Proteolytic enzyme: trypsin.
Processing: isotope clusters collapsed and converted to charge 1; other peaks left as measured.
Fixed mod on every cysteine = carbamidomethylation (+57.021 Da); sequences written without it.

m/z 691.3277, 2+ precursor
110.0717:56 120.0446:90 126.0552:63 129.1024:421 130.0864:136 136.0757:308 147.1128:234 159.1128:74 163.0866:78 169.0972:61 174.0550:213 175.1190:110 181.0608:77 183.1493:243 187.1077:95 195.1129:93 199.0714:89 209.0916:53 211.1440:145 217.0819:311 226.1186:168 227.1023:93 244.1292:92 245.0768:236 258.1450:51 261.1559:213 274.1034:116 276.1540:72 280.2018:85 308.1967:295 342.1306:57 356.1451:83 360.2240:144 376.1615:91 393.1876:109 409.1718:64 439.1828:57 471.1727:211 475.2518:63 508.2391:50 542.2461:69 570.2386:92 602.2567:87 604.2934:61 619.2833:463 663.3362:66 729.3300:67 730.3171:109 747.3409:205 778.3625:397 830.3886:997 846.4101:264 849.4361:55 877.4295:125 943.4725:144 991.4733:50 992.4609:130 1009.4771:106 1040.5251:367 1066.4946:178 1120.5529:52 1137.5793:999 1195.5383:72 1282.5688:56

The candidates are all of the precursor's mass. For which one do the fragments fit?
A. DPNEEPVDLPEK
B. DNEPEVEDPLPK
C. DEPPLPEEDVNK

Best fit: C

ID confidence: 99%
Peaks accounted for: y1 = 147.1128 | y2 = 261.1559 | y3 = 360.2240 | y4 = 475.2518 | y5 = 604.2934 | y7 = 830.3886 | y8 = 943.4725 | y9 = 1040.5251 | y10 = 1137.5793 | b2 = 245.0768 | b3 = 342.1306 | b4 = 439.1828 | b7 = 778.3625 | y1-H2O = 129.1024 | y1-NH3 = 130.0864 | y2-NH3 = 244.1292 | y10-NH3 = 1120.5529 | a2 = 217.0819 | internal-PL-CO = 183.1493 | internal-PP = 195.1129 | internal-EP-H2O = 209.0916 | internal-PL = 211.1440 | internal-EP = 227.1023 | internal-PPL = 308.1967 | internal-PEE = 356.1451 | internal-PEED = 471.1727 | internal-PEEDV = 570.2386 | internal-PPLPEE = 663.3362